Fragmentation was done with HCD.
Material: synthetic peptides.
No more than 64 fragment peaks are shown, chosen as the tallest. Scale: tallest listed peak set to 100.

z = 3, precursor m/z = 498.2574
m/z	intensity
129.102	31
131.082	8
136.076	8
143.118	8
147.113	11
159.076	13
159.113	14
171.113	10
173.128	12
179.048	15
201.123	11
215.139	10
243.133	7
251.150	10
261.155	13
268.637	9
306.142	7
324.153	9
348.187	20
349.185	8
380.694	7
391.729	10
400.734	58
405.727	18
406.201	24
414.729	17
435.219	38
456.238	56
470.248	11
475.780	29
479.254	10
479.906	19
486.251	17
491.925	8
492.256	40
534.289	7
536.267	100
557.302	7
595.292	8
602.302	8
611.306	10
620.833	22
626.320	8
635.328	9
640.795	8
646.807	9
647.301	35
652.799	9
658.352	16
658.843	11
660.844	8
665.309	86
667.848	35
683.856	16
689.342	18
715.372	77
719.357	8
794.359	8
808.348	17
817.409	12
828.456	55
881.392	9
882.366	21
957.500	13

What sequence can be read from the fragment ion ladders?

The neutral mass of the precursor (m/z 498.2574, 3+) is 1491.750 Da.

y ladder as read from the C-terminus, with water plus a proton (19.018) as the base:
y1 147.113: +128.095 = K
y? 261.155: +114.042 = a mass that would fit N, or G + G
y? 348.187: +87.032 = S
y? 435.219: +87.032 = S
y? 536.267: +101.048 = T
y? 665.309: +129.042 = E
End of the y ladder to MH+: 827.45 = a gap that this step does not resolve

b ions: N-terminus first, starting mass one proton (1.007):
b2 159.076: +158.069 = tentatively A + S, or G + T, order unknown
b? 557.302: +398.226 = a gap that this step does not resolve
b? 658.352: +101.050 = T
b? 715.372: +57.020 = G
b? 828.456: +113.084 = L/I
b? 957.500: +129.044 = E

That gives [158.069][398.226]TGLETSS[114.042]K; these steps do not settle the rest. Read L as L or I.

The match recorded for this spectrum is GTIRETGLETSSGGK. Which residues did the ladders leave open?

The gap of 158.069 is GT, calculated 158.069.
The gap of 398.226 is IRE, calculated 398.228.
The gap of 114.042 is GG, calculated 114.043.
The whole peptide comes to 1491.753 Da, against 1491.750 measured.

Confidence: 99%
Fragment matches: 147.113 y1, 261.155 y3, 131.082 y3++, 348.187 y4, 435.219 y5, 536.267 y6, 268.637 y6++, 665.309 y7, 611.306 y12++, 667.848 y13++, 159.076 b2, 557.302 b5, 658.352 b6, 715.372 b7, 828.456 b8, 414.729 b8++, 957.500 b9, 479.254 b9++, 129.102 y1-H2O, 647.301 y7-H2O, 324.153 y7-H2O++, 380.694 y8-H2O++, 817.409 y9-H2O, 602.302 y12-H2O++, 658.843 y13-H2O++, 349.185 b7-H2O++, 405.727 b8-H2O++, 470.248 b9-H2O++, 492.256 p-H2O+++, 143.118 internal-GL-CO, 171.113 internal-GL, 215.139 internal-TI, 243.133 internal-LE